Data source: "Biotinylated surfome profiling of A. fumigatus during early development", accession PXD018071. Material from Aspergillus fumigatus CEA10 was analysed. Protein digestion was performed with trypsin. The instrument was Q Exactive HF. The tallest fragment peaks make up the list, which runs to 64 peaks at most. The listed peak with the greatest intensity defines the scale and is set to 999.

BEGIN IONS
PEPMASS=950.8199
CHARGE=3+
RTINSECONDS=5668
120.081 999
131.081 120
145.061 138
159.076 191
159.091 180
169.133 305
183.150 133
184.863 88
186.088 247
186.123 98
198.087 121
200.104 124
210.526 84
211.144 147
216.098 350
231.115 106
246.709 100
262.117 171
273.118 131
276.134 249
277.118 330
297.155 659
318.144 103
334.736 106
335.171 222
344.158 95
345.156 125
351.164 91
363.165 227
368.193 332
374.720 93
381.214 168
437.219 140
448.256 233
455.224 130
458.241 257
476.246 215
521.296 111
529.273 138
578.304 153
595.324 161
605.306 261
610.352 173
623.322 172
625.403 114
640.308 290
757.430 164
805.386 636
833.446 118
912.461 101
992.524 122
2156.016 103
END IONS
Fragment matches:
351.164,y3 +GQF
805.386,y8
159.076,b2 +TG
216.098,b3 +G
363.165,b4 +F
476.246,b5 +L
623.322,b6 +F
833.446,b8 +PI
276.134,y2-H2O
277.118,y2-NH3
198.087,b3-H2O
345.156,b4-H2O
458.241,b5-H2O
605.306,b6-H2O
131.081,a2
335.171,a4
448.256,a5
595.324,a6
145.061,internal-SG
183.150,internal-PI-CO
186.088,internal-GQ
200.104,internal-QA
211.144,internal-PI
262.117,internal-GGF
273.118,internal-SGQ
297.155,internal-PAQ
344.158,internal-QASG
368.193,internal-PAQA
381.214,internal-PSPV
455.224,internal-PAQAS
610.352,internal-PILSQA
120.081,Imm-F
Best match: TGGFLFPILSQAFQTGPSPVPAQASGQF - good
Calculated mass: 2849.4388 Da; Mass error: -0.3 ppm; Bond coverage: 8 of 27; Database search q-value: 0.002; Protein match: ATP-dependent RNA helicase ded1 (ded1, Q4WP13); Protein positions: 239-266; Observed mass: 2849.438 Da; Peptide ends: one end was not made by the enzyme; Stretches of unproven order: T1-G2, P7-I8, L9-V20, P21-S25, G26-F28